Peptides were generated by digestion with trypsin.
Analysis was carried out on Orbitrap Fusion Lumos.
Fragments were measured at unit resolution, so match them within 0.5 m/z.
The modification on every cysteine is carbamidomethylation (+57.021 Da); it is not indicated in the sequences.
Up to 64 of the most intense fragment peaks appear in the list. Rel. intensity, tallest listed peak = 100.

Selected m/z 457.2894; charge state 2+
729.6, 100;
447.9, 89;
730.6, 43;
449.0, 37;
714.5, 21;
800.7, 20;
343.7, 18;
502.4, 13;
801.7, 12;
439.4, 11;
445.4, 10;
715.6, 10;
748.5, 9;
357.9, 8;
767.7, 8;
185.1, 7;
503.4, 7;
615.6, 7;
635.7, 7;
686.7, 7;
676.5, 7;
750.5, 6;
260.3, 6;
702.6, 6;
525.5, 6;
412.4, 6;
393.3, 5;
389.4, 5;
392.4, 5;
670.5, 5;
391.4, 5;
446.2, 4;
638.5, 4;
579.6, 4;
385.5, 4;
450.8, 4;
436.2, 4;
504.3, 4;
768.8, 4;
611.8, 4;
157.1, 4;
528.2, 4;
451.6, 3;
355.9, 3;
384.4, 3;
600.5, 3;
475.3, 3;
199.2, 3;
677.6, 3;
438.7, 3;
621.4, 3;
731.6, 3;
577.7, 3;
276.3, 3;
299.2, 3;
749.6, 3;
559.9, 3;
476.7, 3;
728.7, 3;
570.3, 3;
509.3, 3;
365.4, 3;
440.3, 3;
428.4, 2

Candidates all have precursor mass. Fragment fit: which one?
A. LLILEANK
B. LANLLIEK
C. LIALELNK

It is B, LANLLIEK. The matched b and y ions number 2 for A, 13 for B and 3 for C.

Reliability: confident
Interpreted peaks: y_2 = 276.3; y_3 = 389.4; b_4 = 412.4; precursor-18^2+ = 447.9; y_4 = 502.4; b_5 = 525.5; y_5 = 615.6; b_6 = 638.5; y_6 = 729.6; y_6 isotope = 730.6; b_7 = 767.7; b_7 isotope = 768.8; y_7 = 800.7; y_7 isotope = 801.7